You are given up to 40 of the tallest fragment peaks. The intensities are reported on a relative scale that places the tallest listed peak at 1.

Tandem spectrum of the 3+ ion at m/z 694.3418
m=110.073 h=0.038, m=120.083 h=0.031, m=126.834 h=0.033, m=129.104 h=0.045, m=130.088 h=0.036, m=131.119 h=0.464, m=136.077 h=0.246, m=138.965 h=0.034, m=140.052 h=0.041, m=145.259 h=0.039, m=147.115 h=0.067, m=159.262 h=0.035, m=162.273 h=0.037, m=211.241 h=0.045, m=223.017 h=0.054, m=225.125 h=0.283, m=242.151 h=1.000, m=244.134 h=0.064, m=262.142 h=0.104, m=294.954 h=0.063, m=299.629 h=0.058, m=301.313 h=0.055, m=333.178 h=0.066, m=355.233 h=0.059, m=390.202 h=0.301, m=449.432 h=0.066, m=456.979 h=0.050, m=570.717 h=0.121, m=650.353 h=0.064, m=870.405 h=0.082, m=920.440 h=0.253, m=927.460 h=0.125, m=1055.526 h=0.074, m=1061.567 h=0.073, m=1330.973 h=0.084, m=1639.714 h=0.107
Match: LQLEYGQGHQGGYFLGAN(+0.98)K
Chance of being right: 99%
Other contenders: none found
Formula: C94H137N25O29; Monoisotopic mass: 2080.0014 Da; Precursor mass error: +1.0 ppm; Matched intensity: 63%; Cleavages seen: 9 of 18; Protein's organism: Homo sapiens; Neutral mass: 2080.004 Da; Stretches of unproven order: L1-Q2, E4-H9, G11-Y13, F14-L15
Marked peaks:
- 147.12: y1
- 262.14: y2
- 333.18: y3
- 390.20: y4
- 650.35: y6
- 927.46: y9
- 1055.53: y10
- 920.44: y17++
- 242.15: b2
- 355.23: b3
- 129.10: y1-H2O
- 130.09: y1-NH3
- 225.13: b2-NH3
- 110.07: imm H
- 120.08: imm F
- 136.08: imm Y

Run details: organism=Homo sapiens. The method of fragmentation was HCD.